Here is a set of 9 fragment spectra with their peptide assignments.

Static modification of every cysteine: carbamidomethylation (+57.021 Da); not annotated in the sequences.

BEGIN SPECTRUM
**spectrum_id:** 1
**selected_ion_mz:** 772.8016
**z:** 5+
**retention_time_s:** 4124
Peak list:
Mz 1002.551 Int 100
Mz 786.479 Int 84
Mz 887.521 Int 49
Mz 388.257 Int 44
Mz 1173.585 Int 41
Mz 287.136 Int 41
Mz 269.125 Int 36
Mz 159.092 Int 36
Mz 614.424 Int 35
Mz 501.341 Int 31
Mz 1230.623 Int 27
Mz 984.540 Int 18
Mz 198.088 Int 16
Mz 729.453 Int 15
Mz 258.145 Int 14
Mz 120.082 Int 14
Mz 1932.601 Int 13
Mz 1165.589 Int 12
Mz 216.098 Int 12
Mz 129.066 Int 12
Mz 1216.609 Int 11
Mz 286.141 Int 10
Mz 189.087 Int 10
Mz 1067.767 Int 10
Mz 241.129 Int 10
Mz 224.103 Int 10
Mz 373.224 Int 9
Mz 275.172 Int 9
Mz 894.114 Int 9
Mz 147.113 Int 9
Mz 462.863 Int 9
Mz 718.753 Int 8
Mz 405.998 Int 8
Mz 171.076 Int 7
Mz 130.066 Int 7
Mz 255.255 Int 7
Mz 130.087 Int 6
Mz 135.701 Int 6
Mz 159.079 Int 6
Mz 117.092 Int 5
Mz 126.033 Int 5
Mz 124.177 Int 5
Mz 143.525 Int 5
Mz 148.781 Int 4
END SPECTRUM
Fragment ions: y1 = 147.113, y2 = 275.172, y3 = 388.257, y4 = 501.341, y5 = 614.424, y6 = 729.453, y7 = 786.479, y8 = 887.521, y9 = 1002.551, b2 = 129.066, b3 = 216.098, b4 = 287.136, y1-NH3 = 130.087, y2-NH3 = 258.145, y9-H2O = 984.540, b3-H2O = 198.088, b4-H2O = 269.125, int. DGL = 286.141, imm. F = 120.082, imm. W = 159.092
Assignment: GASAINWTLIHGDKKGGFSIFWADDGLDTGDLLLQK - 0.90
Theoretical neutral mass: 3858.9581 Da
Observed mass: 3858.972 Da

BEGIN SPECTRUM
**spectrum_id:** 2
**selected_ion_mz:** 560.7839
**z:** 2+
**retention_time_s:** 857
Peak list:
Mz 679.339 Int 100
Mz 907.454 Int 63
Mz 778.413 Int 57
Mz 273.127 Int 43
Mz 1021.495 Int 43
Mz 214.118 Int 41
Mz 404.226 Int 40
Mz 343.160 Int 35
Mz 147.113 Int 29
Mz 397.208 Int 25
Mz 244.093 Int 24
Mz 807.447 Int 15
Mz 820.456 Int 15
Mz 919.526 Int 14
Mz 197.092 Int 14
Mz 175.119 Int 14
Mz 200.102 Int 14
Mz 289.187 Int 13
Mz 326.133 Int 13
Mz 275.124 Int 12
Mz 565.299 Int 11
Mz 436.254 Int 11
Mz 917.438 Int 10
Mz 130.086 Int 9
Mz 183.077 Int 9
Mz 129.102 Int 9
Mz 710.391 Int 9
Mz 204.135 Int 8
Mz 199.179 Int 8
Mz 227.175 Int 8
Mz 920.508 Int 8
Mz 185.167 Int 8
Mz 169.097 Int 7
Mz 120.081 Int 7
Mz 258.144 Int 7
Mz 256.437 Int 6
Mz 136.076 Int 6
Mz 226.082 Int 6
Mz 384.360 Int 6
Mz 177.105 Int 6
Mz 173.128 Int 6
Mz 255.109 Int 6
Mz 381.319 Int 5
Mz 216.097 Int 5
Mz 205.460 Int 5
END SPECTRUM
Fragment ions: y1 = 147.113, y3 = 289.187, y4 = 436.254, y5 = 565.299, y6 = 679.339, y7 = 778.413, y8 = 907.454, y9 = 1021.495, b2 = 214.118, b3 = 343.160, y1-H2O = 129.102, y1-NH3 = 130.086, b2-NH3 = 197.092, b3-NH3 = 326.133, int. NE-CO = 216.097, int. NE-H2O = 226.082, int. NE = 244.093, imm. F = 120.081
Assignment: VNEVNQ(deam)FAAK - 0.90; else VNEVN(deam)QFAAK - 0.10
Theoretical neutral mass: 1119.5560 Da
Observed mass: 1119.553 Da

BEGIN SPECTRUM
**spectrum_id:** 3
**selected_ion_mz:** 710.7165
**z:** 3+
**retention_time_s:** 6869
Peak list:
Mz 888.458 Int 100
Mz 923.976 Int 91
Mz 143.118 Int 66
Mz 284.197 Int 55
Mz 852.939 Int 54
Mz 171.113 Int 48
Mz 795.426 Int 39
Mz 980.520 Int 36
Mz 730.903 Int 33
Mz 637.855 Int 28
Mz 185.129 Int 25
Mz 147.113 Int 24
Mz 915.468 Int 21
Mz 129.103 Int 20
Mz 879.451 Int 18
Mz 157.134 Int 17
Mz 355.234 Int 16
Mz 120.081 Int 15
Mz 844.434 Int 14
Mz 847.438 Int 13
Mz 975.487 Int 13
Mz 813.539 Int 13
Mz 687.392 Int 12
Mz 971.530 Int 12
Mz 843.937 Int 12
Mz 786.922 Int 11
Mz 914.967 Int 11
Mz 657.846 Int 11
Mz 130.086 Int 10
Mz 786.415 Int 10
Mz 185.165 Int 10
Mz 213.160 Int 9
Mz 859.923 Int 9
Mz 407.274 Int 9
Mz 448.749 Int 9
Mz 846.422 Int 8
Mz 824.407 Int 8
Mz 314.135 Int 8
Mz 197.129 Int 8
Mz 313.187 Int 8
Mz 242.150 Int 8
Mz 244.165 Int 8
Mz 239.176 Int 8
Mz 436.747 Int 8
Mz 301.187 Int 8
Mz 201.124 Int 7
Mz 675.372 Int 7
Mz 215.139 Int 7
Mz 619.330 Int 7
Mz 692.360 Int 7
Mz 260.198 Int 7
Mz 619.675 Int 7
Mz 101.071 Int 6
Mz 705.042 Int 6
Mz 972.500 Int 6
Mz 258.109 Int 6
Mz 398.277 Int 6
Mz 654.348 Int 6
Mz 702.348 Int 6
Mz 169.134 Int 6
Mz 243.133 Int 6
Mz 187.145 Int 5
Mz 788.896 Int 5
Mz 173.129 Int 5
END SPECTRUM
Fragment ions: y1 = 147.113, y2 = 260.198, y6 = 813.539, y6++ = 407.274, y11++ = 637.855, y12++ = 687.392, y13++ = 730.903, y14++ = 795.426, y15++ = 852.939, y16++ = 888.458, y17++ = 923.976, y18++ = 980.520, b2 = 171.113, b3 = 284.197, b4 = 355.234, y1-H2O = 129.103, y1-NH3 = 130.086, y14-H2O++ = 786.415, y15-H2O++ = 843.937, y15-NH3++ = 844.434, y16-H2O++ = 879.451, y17-H2O++ = 914.967, y17-NH3++ = 915.468, a2 = 143.118, precursor-NH3+++ = 705.042, int. LA-CO = 157.134, int. LA = 185.129, int. LQ = 242.150, int. AAD = 258.109, imm. Q = 101.071, y14-H2O++ 13C = 786.922
Assignment: GILAADESVGTMGN(deam)RLQRIK - 0.95
Theoretical neutral mass: 2129.1263 Da
Observed mass: 2129.128 Da

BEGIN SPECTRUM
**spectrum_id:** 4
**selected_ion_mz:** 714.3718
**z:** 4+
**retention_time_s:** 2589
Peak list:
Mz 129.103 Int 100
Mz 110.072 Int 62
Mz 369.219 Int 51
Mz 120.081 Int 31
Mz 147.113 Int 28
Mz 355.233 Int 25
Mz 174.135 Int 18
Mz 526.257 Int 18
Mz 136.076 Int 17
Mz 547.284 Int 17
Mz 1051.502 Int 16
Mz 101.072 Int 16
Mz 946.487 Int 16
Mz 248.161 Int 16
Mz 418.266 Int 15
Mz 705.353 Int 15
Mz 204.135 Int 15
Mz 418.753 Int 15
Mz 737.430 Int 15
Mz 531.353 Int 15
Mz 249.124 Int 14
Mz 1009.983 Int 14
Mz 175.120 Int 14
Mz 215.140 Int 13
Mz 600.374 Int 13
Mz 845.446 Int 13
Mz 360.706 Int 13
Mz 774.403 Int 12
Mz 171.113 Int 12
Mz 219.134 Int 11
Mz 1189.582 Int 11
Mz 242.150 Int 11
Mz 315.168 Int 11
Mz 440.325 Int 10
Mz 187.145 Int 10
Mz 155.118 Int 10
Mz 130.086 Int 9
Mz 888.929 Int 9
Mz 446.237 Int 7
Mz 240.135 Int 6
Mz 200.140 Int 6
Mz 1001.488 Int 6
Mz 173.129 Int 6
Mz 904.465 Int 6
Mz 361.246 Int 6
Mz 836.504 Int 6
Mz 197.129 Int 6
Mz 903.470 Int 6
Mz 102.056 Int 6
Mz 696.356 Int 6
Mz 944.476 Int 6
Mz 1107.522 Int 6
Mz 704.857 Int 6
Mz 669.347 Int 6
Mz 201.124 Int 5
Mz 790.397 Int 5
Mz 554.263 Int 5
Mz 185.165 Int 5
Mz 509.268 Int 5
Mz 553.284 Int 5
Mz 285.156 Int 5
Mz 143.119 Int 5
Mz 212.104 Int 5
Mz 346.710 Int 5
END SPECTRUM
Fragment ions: y1 = 147.113, y2 = 204.135, y4 = 446.237, y5 = 547.284, y7 = 774.403, y8 = 845.446, y9 = 946.487, y11 = 1189.582, y16++ = 888.929, y18++ = 1009.983, b2 = 200.140, b6 = 600.374, b7 = 737.430, b7++ = 369.219, b8 = 836.504, b8++ = 418.753, y1-H2O = 129.103, y1-NH3 = 130.086, y3-NH3 = 315.168, b7-NH3++ = 360.706, b13-NH3++ = 696.356, int. SL-CO = 173.129, int. LT-CO = 187.145, int. LT-H2O = 197.129, int. SL = 201.124, int. LT = 215.140, imm. Q = 101.072, imm. E = 102.056, imm. H = 110.072
Assignment: KASLSLHVLETNDEKDQTANLTNQGK - 0.99
Theoretical neutral mass: 2853.4468 Da
Observed mass: 2853.458 Da

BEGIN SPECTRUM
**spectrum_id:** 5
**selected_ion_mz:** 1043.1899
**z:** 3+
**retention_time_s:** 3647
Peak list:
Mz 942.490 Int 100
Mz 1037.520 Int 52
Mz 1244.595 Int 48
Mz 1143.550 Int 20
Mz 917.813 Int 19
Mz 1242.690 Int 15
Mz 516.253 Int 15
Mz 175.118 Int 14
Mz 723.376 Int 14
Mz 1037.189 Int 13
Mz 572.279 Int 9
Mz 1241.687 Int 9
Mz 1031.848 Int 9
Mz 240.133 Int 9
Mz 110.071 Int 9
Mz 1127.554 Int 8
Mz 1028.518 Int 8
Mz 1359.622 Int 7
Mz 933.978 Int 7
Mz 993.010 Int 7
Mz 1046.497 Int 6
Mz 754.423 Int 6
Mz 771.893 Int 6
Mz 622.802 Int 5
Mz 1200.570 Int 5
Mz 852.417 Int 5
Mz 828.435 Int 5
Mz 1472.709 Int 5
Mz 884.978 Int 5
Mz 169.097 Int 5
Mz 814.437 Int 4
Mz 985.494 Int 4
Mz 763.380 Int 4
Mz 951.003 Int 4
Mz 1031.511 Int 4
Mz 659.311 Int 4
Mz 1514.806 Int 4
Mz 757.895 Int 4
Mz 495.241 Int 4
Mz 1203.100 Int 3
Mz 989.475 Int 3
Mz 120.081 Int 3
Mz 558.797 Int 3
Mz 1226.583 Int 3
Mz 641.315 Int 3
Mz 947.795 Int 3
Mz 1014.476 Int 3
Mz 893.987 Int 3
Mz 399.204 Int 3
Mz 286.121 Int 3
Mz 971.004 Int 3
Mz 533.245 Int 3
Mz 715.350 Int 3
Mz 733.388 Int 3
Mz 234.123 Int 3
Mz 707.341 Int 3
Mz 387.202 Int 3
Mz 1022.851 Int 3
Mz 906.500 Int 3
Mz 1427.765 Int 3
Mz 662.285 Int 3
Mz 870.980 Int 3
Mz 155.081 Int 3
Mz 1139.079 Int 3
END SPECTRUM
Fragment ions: y1 = 175.118, y6 = 723.376, y7 = 852.417, y8 = 989.475, y8++ = 495.241, y9 = 1046.497, y10 = 1143.550, y10++ = 572.279, y11 = 1244.595, y11++ = 622.802, y12 = 1359.622, y13 = 1472.709, y24+++ = 917.813, b4 = 533.245, b5 = 662.285, b8++ = 516.253, b12++ = 715.350, b13++ = 771.893, b14++ = 828.435, b15++ = 884.978, b16++ = 942.490, b17++ = 993.010, b21++ = 1203.100, y11-H2O = 1226.583, b8-NH3 = 1014.476, b9-NH3 = 1127.554, b11-NH3++ = 641.315, b13-NH3++ = 763.380, b16-NH3++ = 933.978, a2 = 234.123, precursor-H2O+++ = 1037.189, precursor-NH3+++ = 1037.520, int. PG = 155.081, int. PGM = 286.121, int. IPGM = 399.204, imm. H = 110.071, imm. F = 120.081
Assignment: NFDRENVRIPGMLIIDTPGHESFSNLR - 0.99
Theoretical neutral mass: 3126.5669 Da
Observed mass: 3126.548 Da

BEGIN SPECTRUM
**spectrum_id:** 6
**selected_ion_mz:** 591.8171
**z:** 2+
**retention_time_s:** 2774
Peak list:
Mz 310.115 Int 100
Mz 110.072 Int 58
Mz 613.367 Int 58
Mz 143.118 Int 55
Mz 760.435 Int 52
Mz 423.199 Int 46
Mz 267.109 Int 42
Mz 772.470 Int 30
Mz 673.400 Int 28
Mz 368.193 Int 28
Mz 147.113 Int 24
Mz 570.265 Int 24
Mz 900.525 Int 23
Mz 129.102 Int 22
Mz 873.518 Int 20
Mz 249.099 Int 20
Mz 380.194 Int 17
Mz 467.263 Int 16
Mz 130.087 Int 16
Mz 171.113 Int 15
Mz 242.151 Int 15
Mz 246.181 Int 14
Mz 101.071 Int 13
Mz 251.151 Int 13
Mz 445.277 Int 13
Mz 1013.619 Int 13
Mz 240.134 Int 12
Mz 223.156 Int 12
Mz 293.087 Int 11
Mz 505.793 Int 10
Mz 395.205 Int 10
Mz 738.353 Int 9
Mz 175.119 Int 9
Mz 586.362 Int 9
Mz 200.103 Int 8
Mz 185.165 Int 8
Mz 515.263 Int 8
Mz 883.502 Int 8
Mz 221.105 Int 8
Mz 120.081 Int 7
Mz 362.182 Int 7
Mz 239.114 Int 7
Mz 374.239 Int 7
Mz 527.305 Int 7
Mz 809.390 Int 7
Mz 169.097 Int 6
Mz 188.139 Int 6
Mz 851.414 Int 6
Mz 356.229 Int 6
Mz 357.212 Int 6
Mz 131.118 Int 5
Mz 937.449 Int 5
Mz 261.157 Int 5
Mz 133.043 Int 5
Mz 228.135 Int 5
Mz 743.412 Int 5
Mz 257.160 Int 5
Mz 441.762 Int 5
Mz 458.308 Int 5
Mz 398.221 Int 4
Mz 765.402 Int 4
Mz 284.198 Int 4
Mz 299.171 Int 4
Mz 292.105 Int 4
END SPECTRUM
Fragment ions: y1 = 147.113, y2 = 246.181, y3 = 374.239, y4 = 445.277, y6 = 613.367, y7 = 760.435, y8 = 873.518, y9++ = 505.793, b2 = 310.115, b3 = 423.199, b4 = 570.265, b6 = 738.353, b7 = 809.390, b8 = 937.449, y1-H2O = 129.102, y1-NH3 = 130.087, y3-H2O = 356.229, y3-NH3 = 357.212, y7-NH3 = 743.412, b2-H2O = 292.105, a3 = 395.205, int. PA = 169.097, int. AQ = 200.103, int. HL-CO = 223.156, int. QV = 228.135, int. PAA = 240.134, int. HL = 251.151, int. LF = 261.157, int. AQV = 299.171, int. PAAQ = 368.193, int. HLF = 398.221, int. PAAQV = 467.263, imm. Q = 101.071, imm. H = 110.072, imm. F = 120.081
Assignment: (carb)-EHLFPAAQVK - 0.99
Theoretical neutral mass: 1181.6193 Da
Observed mass: 1181.620 Da

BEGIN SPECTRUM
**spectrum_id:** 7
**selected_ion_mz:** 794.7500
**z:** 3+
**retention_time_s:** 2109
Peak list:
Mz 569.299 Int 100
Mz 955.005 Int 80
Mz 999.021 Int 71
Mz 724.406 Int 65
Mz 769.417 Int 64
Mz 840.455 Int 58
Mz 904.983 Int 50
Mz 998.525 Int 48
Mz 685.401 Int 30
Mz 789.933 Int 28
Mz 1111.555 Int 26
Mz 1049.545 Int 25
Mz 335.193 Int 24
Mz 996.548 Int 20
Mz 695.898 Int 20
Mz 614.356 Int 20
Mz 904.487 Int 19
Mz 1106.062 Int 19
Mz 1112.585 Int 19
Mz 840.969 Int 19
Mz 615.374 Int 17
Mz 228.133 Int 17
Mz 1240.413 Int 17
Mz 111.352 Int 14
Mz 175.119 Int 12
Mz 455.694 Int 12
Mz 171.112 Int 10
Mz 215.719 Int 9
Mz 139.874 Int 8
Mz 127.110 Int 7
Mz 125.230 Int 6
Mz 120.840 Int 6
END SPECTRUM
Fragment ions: y1 = 175.119, y6 = 614.356, y7 = 685.401, y15++ = 695.898, y16++ = 724.406, y17++ = 789.933, y18++ = 840.455, y19++ = 904.487, y20++ = 955.005, y21++ = 998.525, y23++ = 1106.062, b2 = 171.112, y19++ 13C = 904.983, y21++ 13C = 999.021
Assignment: VANTSTQTMGPRPAAAAAAATPAVR with an M+1 precursor - 0.90
Theoretical neutral mass: 2380.2281 Da
Observed mass: 2381.228 Da (M+1 peak)

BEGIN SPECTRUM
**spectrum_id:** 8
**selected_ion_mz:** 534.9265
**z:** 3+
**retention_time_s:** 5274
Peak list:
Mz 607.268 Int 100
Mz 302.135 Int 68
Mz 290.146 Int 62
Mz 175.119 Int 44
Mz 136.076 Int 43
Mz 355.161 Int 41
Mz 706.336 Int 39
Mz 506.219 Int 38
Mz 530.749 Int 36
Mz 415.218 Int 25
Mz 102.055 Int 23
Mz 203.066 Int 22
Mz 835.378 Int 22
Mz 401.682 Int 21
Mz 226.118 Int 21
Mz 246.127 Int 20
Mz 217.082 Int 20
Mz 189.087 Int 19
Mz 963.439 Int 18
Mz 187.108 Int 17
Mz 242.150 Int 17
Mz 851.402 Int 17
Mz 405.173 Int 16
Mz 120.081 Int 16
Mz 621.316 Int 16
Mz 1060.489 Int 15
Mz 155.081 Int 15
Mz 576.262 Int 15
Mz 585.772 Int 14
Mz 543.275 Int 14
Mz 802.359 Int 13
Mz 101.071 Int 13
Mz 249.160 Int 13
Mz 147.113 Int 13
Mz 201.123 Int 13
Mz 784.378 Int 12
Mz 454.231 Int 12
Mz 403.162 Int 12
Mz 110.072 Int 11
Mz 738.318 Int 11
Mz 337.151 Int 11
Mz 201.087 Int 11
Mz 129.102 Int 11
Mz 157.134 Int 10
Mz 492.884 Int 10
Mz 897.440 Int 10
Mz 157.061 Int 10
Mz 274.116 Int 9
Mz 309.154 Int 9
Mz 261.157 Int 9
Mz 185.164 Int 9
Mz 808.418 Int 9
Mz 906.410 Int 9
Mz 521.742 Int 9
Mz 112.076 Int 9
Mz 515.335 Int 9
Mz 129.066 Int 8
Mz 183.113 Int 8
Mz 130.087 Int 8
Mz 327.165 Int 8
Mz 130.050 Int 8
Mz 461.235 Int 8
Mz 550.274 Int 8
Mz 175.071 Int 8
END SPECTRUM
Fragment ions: y1 = 175.119, y2 = 290.146, y3 = 405.173, y4 = 506.219, y5 = 607.268, y6 = 706.336, y7 = 835.378, y8 = 906.410, y9 = 963.439, y10 = 1060.489, y10++ = 530.749, b2 = 203.066, b3 = 302.135, b4 = 415.218, b5 = 543.275, y10-H2O++ = 521.742, y11-H2O++ = 585.772, a2 = 175.071, int. GA = 129.066, int. PG = 155.081, int. VT-H2O = 183.113, int. TD-CO = 189.087, int. AE = 201.087, int. VT = 201.123, int. TD = 217.082, int. QP = 226.118, int. LQ = 242.150, int. PGAE = 355.161, int. PGAEV = 454.231, imm. Q = 101.071, imm. E = 102.055
Assignment: SDVLQPGAEVTTDDR - 0.99
Theoretical neutral mass: 1601.7533 Da
Observed mass: 1601.758 Da

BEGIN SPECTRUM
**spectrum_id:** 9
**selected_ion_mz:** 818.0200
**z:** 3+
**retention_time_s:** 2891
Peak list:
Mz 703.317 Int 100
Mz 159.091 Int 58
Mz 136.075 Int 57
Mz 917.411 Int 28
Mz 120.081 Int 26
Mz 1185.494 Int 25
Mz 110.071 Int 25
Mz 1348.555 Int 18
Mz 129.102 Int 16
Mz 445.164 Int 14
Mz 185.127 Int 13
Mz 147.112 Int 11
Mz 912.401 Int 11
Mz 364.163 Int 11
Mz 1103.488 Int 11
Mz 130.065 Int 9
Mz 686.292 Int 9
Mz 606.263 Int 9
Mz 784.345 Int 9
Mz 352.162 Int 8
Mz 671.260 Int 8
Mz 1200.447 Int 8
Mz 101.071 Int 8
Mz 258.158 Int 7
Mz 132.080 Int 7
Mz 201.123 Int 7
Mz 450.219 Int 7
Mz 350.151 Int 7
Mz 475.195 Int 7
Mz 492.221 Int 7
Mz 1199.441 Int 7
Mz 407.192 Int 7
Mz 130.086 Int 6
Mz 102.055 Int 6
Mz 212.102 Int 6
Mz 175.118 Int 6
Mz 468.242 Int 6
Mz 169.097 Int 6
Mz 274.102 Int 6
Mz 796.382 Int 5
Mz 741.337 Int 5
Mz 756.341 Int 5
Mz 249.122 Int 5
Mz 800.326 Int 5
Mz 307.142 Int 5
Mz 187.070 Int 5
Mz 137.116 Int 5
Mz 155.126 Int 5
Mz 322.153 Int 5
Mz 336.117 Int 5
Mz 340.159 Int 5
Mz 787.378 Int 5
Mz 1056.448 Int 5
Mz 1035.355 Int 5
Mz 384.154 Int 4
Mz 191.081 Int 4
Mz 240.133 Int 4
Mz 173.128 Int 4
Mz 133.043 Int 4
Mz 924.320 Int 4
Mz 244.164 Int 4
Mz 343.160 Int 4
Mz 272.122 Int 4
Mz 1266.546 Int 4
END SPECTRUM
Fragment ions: y1 = 147.112, y2 = 307.142, y3 = 364.163, y4 = 492.221, y5 = 606.263, y6 = 703.317, y6++ = 352.162, y8 = 917.411, y9 = 1103.488, y10 = 1266.546, b3 = 445.164, b5 = 671.260, b6 = 784.345, y1-H2O = 129.102, y1-NH3 = 130.086, y4-NH3 = 475.195, y6-NH3 = 686.292, y7-H2O = 800.326, int. GE = 187.070, int. PN = 212.102, int. SGE = 274.102, int. YW-CO = 322.153, int. PNQ = 340.159, int. YW = 350.151, imm. Q = 101.071, imm. E = 102.055, imm. H = 110.071, imm. F = 120.081, imm. C(cam) = 133.043, imm. Y = 136.075, imm. W = 159.091
Assignment: FCHPELKSGEYWVDPNQGCK with an M+1 precursor - 0.90
Theoretical neutral mass: 2450.0784 Da
Observed mass: 2451.038 Da (M+1 peak)

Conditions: Sampled organism(s): Homo sapiens. The proteins were cleaved with trypsin. How were the ions fragmented? By HCD.